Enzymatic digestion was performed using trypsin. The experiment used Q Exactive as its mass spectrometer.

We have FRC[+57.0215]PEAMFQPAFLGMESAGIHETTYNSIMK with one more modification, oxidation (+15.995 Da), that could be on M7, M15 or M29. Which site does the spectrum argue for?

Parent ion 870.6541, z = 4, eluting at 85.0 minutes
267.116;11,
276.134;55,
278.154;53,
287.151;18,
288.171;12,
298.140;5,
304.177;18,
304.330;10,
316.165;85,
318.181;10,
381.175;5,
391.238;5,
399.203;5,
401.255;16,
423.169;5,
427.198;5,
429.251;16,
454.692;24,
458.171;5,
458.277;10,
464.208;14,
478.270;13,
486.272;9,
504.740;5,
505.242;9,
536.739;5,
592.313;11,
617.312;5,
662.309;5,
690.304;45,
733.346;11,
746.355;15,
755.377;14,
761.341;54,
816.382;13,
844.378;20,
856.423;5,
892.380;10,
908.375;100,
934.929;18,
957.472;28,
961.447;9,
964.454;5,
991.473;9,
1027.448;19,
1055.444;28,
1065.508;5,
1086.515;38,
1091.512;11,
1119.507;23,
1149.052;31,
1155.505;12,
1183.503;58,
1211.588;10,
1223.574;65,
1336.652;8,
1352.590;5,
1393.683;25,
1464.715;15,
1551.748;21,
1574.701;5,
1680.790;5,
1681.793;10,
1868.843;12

Modification at M7 explains b7 at 908.375, y21++ at 1149.052 and b9 at 1183.503; modification at M15 does not. Supporting ion data: b7 at 908.375, b9 at 1183.503 and y10 at 1223.574. Fit: M7, not M29. Site assignment: M7 (FRC[+57.0215]PEAM[+15.9949]FQPAFLGMESAGIHETTYNSIMK).

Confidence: secure
Peak identities: 278.154 y2, 391.238 y3, 478.270 y4, 592.313 y5, 755.377 y6, 856.423 y7, 957.472 y8, 1086.515 y9, 1223.574 y10, 1336.652 y11, 1393.683 y12, 1464.715 y13, 1551.748 y14, 1680.790 y15, 1868.843 y17, 934.929 y17++, 991.473 y18++, 1149.052 y21++, 304.177 b2, 464.208 b3, 690.304 b5, 761.341 b6, 381.175 b6++, 908.375 b7, 454.692 b7++, 1055.444 b8, 1183.503 b9, 1091.512 y20-H2O++, 287.151 b2-NH3, 844.378 b7-CH4SO, 1119.507 b9-CH4SO, 662.309 a5, 733.346 a6, 1027.448 a8, 1155.505 a9, 276.134 internal-FQ, 298.140 internal-PEA, 316.165 internal-PAF, 318.181 internal-FLG, 423.169 internal-M[+15.9949]FQ, 429.251 internal-PAFL, 458.171 internal-C[+57.0215]PEA, 486.272 internal-PAFLG, 617.312 internal-PAFLGM, 1681.793 y15 isotope